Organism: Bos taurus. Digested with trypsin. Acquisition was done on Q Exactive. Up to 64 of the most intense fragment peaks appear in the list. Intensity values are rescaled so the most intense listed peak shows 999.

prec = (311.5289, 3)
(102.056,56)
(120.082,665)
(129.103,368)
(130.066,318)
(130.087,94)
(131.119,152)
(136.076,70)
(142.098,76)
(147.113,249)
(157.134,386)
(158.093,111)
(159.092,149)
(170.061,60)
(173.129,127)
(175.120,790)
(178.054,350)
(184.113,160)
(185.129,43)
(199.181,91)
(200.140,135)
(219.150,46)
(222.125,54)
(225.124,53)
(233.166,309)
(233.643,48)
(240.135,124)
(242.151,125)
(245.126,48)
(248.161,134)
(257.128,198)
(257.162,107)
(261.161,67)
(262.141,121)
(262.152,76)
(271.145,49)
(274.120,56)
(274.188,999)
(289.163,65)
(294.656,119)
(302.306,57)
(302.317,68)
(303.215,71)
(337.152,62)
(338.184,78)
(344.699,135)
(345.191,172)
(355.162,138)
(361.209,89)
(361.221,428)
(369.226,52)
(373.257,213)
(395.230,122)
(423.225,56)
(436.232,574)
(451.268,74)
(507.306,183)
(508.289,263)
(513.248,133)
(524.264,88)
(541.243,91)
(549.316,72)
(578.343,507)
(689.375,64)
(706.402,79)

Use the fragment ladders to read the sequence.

At charge 3+, a precursor m/z of 311.5289 gives a neutral mass of 931.565 Da.

Reading the y ions from the C-terminus, with water plus a proton (19.018) as the start:
y1 175.120: +156.102 = R
y2 303.215: +128.095 = K
y4 507.306: +204.091 = a gap (could be F + G, in either order)
y5 578.343: +71.037 = A
y6 706.402: +128.059 = Q
Step from the final y ion to the whole peptide (MH+): 226.17 = possibly L/I + L/I

The steps fix {226.17}QA{204.091}KR, where a mass stands for residues that they leave open.

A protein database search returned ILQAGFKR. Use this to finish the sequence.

Gap 226.17 -> IL (226.168)
Gap 204.091 -> GF (204.090)
Whole peptide: calculated 931.560 Da, measured 931.565.

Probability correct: 99%
Ion assignments:
- immonium F, 120.082
- y1-NH3, 158.093
- y1, 175.120
- a2, 199.181
- int. QAG, 257.128
- y2, 303.215
- y6-NH3²⁺, 345.191
- y4, 507.306
- y5, 578.343
- y6-NH3, 689.375
- y6, 706.402